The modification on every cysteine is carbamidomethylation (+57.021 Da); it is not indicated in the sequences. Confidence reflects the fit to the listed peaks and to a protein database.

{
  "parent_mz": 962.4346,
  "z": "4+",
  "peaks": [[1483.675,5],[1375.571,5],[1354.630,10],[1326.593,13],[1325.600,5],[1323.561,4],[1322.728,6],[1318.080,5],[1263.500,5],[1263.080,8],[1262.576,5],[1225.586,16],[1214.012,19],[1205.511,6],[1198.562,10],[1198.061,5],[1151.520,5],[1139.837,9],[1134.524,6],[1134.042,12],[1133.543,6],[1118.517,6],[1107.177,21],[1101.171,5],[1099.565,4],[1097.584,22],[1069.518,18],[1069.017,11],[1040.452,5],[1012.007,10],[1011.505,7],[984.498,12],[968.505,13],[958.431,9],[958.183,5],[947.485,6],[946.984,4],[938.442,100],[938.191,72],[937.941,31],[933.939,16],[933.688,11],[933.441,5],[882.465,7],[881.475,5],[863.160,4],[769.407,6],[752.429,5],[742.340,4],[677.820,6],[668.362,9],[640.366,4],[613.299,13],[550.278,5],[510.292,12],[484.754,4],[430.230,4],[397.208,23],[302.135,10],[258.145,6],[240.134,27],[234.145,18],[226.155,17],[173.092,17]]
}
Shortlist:
1) TAEKPLETNLPKPETNEEDEEEGS[+79.9663]MSENKIYSK (confident)
Chemical formula: C158H253N40O67PS
Monoisotopic mass: 3845.7078 Da
Matched intensity: 84%
Cleavages seen: 22 of 32
Stretches of unproven order: T1-A2, P5-L6, T8-N9, P11-K12, P13-N16, G23-S24, N28-K29, S32-K33
Marked peaks: 173.09 b2, 226.16 KP internal, 234.15 y2, 240.13 EK-H2O internal, 258.15 EK internal, 302.14 b3, 397.21 y3, 430.23 b4, 484.75 y8^2, 510.29 y4, 550.28 y9^2, 613.30 y11-H3PO4^2, 640.37 b6, 668.36 PLETNL internal, 677.82 y12-H3PO4^2, 742.34 y13-H3PO4^2, 752.43 y6, 769.41 b7, 881.48 y7, 882.47 b16^2, 937.94 p-H3PO4^4, 938.19 p-H3PO4^4 M+1, 938.44 p-H3PO4^4 M+2, 946.98 b17^2, 947.49 b17^2 M+1, 958.18 p-NH3^4, 958.43 p-NH3^4 M+1, 968.51 y8, 984.50 b9, 1011.51 b18^2, 1012.01 b18^2 M+1, 1069.02 b19^2, 1069.52 b19^2 M+1, 1097.58 b10, 1133.54 b20^2, 1134.04 b20^2 M+1, 1139.84 y29^3, 1198.06 b21^2, 1198.56 b21^2 M+1, 1214.01 y21-H3PO4^2, 1262.58 b22^2, 1263.08 b22^2 M+1, 1322.73 b12, 1323.56 y11, 1325.60 b24-H3PO4^2, 1326.59 y23-H3PO4^2, 1354.63 y12-H3PO4, 1375.57 y23^2

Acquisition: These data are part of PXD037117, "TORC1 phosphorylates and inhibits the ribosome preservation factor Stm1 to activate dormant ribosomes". Species in the dataset: Saccharomyces cerevisiae and Homo sapiens. Conditions of this sample: extract: phosphopeptides (Fe(III)-IMAC enrichment). The experiment used Orbitrap Fusion Lumos as its mass spectrometer.